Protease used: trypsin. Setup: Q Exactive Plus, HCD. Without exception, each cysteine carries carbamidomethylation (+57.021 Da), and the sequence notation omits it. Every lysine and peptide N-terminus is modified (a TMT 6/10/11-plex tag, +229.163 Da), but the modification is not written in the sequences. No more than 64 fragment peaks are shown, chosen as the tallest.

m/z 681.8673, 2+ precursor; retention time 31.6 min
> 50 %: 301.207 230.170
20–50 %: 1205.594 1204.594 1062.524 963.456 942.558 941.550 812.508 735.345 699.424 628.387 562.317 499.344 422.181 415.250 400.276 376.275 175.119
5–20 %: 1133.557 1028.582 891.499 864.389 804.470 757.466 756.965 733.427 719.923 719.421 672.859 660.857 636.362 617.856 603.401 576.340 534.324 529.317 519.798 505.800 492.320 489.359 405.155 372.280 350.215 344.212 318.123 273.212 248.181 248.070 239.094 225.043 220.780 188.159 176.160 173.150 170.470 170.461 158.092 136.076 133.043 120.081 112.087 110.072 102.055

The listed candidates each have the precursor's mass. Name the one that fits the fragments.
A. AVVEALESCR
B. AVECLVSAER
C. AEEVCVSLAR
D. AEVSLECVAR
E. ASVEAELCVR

Answer: A
The b and y ions that match come to 14 for A, 6 for B, 3 for C, 4 for D and 3 for E.

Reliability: 0.99
Identified fragments:
immonium E	102.055
immonium R-NH3	112.087
immonium C(cam)	133.043
y_1-NH3	158.092
y_1	175.119
cleaved tag	230.170
internal SC	248.070
a_1	273.212
b_1	301.207
y_2-NH3	318.123
a_2	372.280
b_2	400.276
y_3-NH3	405.155
y_3	422.181
b_3	499.344
b_4	628.387
parent-H2O++	672.859
b_5	699.424
y_6	735.345
b_6	812.508
y_7	864.389
b_7	941.550
b_7 M+1	942.558
y_8	963.456
b_8	1028.582
y_9	1062.524